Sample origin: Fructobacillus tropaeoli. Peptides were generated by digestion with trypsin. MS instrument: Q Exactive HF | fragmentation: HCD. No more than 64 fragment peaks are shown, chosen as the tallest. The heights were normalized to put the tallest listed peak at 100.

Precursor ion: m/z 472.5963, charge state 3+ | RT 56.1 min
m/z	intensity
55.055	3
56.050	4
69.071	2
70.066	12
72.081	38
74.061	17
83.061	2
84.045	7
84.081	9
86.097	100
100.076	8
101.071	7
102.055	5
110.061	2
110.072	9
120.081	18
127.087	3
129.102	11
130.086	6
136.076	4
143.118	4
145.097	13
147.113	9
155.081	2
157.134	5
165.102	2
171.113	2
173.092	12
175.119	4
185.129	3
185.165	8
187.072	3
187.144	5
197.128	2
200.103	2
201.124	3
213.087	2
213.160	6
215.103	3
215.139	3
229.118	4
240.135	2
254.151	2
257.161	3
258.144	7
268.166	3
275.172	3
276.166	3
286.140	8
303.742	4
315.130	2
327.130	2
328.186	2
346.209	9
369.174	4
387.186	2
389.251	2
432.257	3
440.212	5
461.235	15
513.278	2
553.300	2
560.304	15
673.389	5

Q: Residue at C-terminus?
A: Lysine, i.e. K.

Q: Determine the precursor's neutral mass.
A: 1414.767 Da [(m/z − 1.00728) × 3].

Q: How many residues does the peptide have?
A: 14 amino acid residues.

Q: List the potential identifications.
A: ATIDGLTALVDAQK
Estimated probability: 0.99

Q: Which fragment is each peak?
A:
147.113 y1
74.061 y1++
275.172 y2
346.209 y3
461.235 y4
560.304 y5
673.389 y6
173.092 b2
129.102 y1-H2O
130.086 y1-NH3
257.161 y2-H2O
258.144 y2-NH3
155.081 b2-H2O
268.166 b3-H2O
440.212 b5-H2O
553.300 b6-H2O
145.097 a2
143.118 internal-GL-CO
157.134 internal-AL-CO
171.113 internal-GL
185.129 internal-AL
185.165 internal-LV-CO
187.072 internal-DA
187.144 internal-TI-CO
197.128 internal-TI-H2O
200.103 internal-AQ
201.124 internal-ID-CO
213.160 internal-LV
215.103 internal-VD
215.139 internal-TI
229.118 internal-ID
286.140 internal-IDG
315.130 internal-DAQ
328.186 internal-LVD
387.186 internal-TIDG
72.081 V immonium
84.045 Q-NH3 immonium
84.081 K-NH3 immonium
86.097 L/I immonium
101.071 Q immonium

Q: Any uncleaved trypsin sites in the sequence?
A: It has none.

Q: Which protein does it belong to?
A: Exopolysaccharide export protein/domain GumC/Wzc1 (GumC) (R53137_KAKDMLNK_00104, A0ABN9YNG7), residues 4956 to 4969.

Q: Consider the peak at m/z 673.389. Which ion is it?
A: Peak at m/z 673.389, assigned y6: the last 6 residues (LVDAQK), charge 1+.